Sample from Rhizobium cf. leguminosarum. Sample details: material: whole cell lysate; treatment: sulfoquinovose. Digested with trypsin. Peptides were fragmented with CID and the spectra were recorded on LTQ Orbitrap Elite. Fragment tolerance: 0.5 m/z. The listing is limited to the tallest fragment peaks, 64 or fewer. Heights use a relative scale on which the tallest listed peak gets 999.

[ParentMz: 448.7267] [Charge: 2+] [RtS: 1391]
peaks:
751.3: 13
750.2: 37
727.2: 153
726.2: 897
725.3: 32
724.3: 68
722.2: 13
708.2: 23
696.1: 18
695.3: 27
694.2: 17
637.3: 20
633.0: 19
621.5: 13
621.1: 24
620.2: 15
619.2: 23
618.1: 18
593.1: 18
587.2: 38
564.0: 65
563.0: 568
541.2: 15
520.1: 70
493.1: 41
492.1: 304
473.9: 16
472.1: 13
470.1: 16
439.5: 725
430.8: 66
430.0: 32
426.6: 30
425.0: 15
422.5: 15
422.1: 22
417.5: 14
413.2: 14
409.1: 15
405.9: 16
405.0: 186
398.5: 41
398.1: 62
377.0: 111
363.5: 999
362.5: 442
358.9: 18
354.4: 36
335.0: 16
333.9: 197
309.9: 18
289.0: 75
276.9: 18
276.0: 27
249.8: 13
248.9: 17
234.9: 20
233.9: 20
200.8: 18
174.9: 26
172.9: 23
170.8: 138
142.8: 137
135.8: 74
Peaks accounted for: 174.9 is y1 +R, 276.0 is y2 +T, 377.0 is y3 +T, 492.1 is y4 +D, 563.0 is y5 +A, 726.2 is y6 +Y, 363.5 is y6 2+, 170.8 is b2 +GL, 333.9 is b3 +Y, 405.0 is b4 +A, 520.1 is b5 +D, 621.1 is b6 +T, 708.2 is y6-H2O, 142.8 is a2, 439.5 is prec-H2O 2+, 135.8 is imm(Y), 405.9 is b4 13C, 493.1 is y4 13C, 564.0 is y5 13C, 727.2 is y6 13C
Putative peptide: GLYADTTR (prob. 99%)
Modified residues: none
Calculated mass: 895.4399 Da
Intensity explained: 76%
Bond coverage: 6 of 7
Precursor neutral mass: 895.439 Da
Residues the ladder does not order: G1-L2